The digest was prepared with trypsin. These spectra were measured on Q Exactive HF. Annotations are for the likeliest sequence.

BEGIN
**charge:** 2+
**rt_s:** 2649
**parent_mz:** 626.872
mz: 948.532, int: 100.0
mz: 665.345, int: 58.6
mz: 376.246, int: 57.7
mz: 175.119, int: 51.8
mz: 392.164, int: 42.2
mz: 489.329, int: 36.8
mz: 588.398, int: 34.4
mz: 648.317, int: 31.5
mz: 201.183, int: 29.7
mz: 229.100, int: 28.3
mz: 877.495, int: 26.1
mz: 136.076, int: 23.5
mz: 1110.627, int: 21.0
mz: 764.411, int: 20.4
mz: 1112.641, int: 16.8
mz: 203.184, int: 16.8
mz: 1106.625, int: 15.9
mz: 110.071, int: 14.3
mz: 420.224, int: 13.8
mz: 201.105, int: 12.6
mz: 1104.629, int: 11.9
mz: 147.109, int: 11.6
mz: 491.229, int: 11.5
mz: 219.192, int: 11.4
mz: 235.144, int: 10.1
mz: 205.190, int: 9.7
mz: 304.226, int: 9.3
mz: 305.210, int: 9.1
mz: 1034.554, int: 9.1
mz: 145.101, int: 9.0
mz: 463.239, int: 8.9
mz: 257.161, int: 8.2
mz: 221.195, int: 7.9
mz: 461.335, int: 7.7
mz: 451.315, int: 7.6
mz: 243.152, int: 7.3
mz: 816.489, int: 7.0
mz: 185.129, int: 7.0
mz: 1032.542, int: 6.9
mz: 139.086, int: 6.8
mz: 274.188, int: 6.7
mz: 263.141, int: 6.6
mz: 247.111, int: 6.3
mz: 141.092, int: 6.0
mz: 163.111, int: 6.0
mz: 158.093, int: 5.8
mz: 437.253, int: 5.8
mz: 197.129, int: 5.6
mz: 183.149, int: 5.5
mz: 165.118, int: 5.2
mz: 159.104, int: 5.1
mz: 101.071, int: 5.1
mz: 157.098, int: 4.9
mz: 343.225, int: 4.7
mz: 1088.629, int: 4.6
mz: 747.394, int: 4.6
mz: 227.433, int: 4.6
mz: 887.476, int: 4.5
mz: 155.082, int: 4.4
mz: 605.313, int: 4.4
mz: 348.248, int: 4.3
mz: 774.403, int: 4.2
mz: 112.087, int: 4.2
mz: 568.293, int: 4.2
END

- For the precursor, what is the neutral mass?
  Subtract 1.00728 from the m/z and multiply the result by 2: 1251.729 Da.

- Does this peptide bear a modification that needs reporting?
  Yes. Mods: an iTRAQ 8-plex tag on the N-terminus.

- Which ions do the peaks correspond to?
  y1 at 175.119 | y2 at 274.188 | y3 at 437.253 | y4 at 568.293 | y5 at 665.345 | y6 at 764.411 | y7 at 877.495 | b1 at 376.246 | b2 at 489.329 | b3 at 588.398 | b5 at 816.489 | y1-17 at 158.093 | y2-17 at 257.161 | y3-17 at 420.224 | y5-17 at 648.317 | y6-17 at 747.394 | a1 at 348.248 | a2 at 461.335 | internal VP at 197.129 | internal PM-28 at 201.105 | internal PM at 229.100 | internal YV-28 at 235.144 | internal YV at 263.141 | internal PMY at 392.164 | internal VPMY at 491.229 | imm(R-17) at 112.087 | imm(Y) at 136.076 | cleaved tag at 305.210

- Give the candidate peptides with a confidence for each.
  (+304.21)-ALVPMYVR - 0.99

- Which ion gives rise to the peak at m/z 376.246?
  That's b1 at m/z 376.246, in other words the first residue (A), charge 1+.

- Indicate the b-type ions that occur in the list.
  b1, b2, b3 and b5.

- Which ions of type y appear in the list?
  y1, y2, y3, y4, y5, y6 and y7.

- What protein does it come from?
  NADPH--hemoprotein reductase (A0A452FU96), residues 234 to 241.